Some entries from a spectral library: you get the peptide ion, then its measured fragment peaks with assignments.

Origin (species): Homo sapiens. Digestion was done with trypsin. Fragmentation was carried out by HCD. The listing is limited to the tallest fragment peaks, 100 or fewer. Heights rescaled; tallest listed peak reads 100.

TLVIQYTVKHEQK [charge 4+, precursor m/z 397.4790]
mz=110.072 int=2 "H immonium"
mz=120.081 int=2
mz=129.066 int=2
mz=129.102 int=17 "y1-H2O+"
mz=130.086 int=4 "y1-NH3+"
mz=131.118 int=3
mz=136.076 int=20 "Y immonium"
mz=142.123 int=3
mz=143.118 int=5
mz=147.113 int=6 "y1+"
mz=169.134 int=3
mz=173.129 int=6 "internal TV-CO"
mz=185.165 int=45 "internal LV-CO"
mz=187.144 int=100 "a2+"
mz=192.102 int=2
mz=197.129 int=2 "b2-H2O+"
mz=200.152 int=4
mz=201.123 int=2 "internal TV"
mz=213.160 int=11 "internal LV"
mz=215.139 int=34 "b2+"
mz=219.149 int=2
mz=225.123 int=2
mz=228.171 int=2 "internal VK"
mz=231.124 int=4
mz=237.123 int=3 "internal YT-CO"
mz=239.151 int=2
mz=240.134 int=2
mz=242.150 int=8 "internal IQ"
mz=246.124 int=2
mz=247.108 int=7 "internal YT-H2O"
mz=257.161 int=5 "y2-H2O+"
mz=258.144 int=8 "y2-NH3+"
mz=264.134 int=4 "internal QY-CO"
mz=265.116 int=2 "internal YT"
mz=267.109 int=4 "internal HE"
mz=269.186 int=2
mz=271.140 int=2 "y4++"
mz=274.118 int=2
mz=275.171 int=8 "y2+"
mz=292.129 int=2 "internal QY"
mz=296.197 int=2 "b3-H2O+"
mz=314.208 int=19 "b3+"
mz=335.188 int=3 "y5++"
mz=341.218 int=2 "internal VIQ"
mz=346.176 int=2
mz=375.166 int=2
mz=376.151 int=3
mz=381.537 int=2
mz=381.867 int=3
mz=384.722 int=5 "y6++"
mz=386.203 int=6 "y3-H2O+"
mz=399.297 int=1 "a4+"
mz=404.213 int=4 "y3+"
mz=413.178 int=2
mz=413.890 int=1
mz=425.235 int=2 "y10+++"
mz=426.242 int=3 "y7-H2O++"
mz=427.292 int=5 "b4+"
mz=429.213 int=2
mz=435.247 int=13 "y7++"
mz=443.725 int=2
mz=448.270 int=2
mz=471.754 int=2
mz=498.751 int=2
mz=499.249 int=3
mz=506.239 int=2
mz=507.770 int=6 "y8-H2O++"
mz=508.264 int=6 "y8-NH3++"
mz=516.778 int=20 "y8++"
mz=523.263 int=3 "y4-H2O+"
mz=524.253 int=2
mz=541.274 int=20 "y4+"
mz=554.781 int=2
mz=562.796 int=4
mz=563.291 int=11
mz=571.802 int=19 "y9-H2O++"
mz=572.297 int=45 "y9-NH3++"
mz=580.807 int=16 "y9++"
mz=595.320 int=2
mz=610.824 int=2
mz=611.327 int=4
mz=619.830 int=8
mz=628.345 int=3 "y10-H2O++"
mz=628.842 int=3 "y10-H2O++ M+1"
mz=637.349 int=15 "y10++"
mz=651.359 int=2 "y5-H2O+"
mz=652.348 int=2 "y5-NH3+"
mz=669.368 int=14 "y5+"
mz=687.386 int=1
mz=722.364 int=3
mz=741.385 int=2
mz=758.381 int=2
mz=768.437 int=7 "y6+"
mz=852.475 int=2
mz=869.489 int=9 "y7+"
mz=886.443 int=3
mz=997.476 int=2
mz=1014.524 int=2
mz=1015.508 int=2
mz=1032.547 int=7 "y8+"
Reliability: 0.99